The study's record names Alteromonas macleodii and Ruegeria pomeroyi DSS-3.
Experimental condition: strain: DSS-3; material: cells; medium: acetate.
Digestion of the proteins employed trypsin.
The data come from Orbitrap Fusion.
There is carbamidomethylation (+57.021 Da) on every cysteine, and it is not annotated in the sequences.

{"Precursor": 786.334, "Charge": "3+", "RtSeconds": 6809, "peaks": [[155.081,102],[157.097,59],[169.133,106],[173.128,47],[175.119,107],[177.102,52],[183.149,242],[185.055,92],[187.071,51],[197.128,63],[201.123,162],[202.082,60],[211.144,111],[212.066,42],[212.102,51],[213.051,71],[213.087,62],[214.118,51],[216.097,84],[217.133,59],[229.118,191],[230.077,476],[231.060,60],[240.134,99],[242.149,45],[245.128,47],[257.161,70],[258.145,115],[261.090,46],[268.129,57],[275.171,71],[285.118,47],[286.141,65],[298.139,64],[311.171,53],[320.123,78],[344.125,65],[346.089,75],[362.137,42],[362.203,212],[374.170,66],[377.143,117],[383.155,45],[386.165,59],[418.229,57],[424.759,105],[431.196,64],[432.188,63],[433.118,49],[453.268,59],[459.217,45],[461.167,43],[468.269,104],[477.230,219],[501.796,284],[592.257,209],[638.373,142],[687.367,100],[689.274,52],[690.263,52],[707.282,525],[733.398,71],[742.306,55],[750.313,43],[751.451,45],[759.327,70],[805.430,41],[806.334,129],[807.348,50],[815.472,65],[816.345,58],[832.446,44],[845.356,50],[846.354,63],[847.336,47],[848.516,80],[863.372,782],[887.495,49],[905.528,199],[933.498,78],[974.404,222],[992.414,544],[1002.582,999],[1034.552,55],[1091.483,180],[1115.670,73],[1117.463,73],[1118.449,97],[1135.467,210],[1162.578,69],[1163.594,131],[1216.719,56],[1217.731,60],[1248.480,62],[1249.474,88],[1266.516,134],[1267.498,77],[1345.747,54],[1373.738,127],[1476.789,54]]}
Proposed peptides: {"VNDGPFEGFDGMVEGVDDDSQK": "99%"}
Modifications: none
Calculated mass: 2355.9801 Da
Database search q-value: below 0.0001
Protein: Transcription termination/antitermination protein NusG (nusG, Q5LMP7)
Location: 131-152
Residues the ladder does not order: V1-N2, D3-G4, P5-E7, F9-G11, G15-V16, Q21-K22
Peaks accounted for:
- 214.12: b2+
- 257.16: y2-H2O+
- 258.15: y2-NH3+
- 268.13: int VEG-H2O
- 275.17: y2+
- 286.14: int VEG
- 320.12: int GFD
- 346.09: int DDD
- 362.20: y3+
- 374.17: int PFE
- 377.14: int GFDG
- 386.17: b4+
- 432.19: y8++
- 433.12: int DDDS
- 459.22: y4-H2O+
- 477.23: y4+
- 592.26: y5+
- 689.27: y6-H2O+
- 707.28: y6+
- 742.31: b7-NH3+
- 759.33: b7+
- 816.35: b8+
- 845.36: y8-H2O+
- 863.37: y8+
- 974.40: y9-H2O+
- 992.41: y9+
- 1091.48: y10+
- 1117.46: b11-H2O+
- 1118.45: b11-NH3+
- 1135.47: b11+
- 1249.47: b12-NH3+
- 1266.52: b12+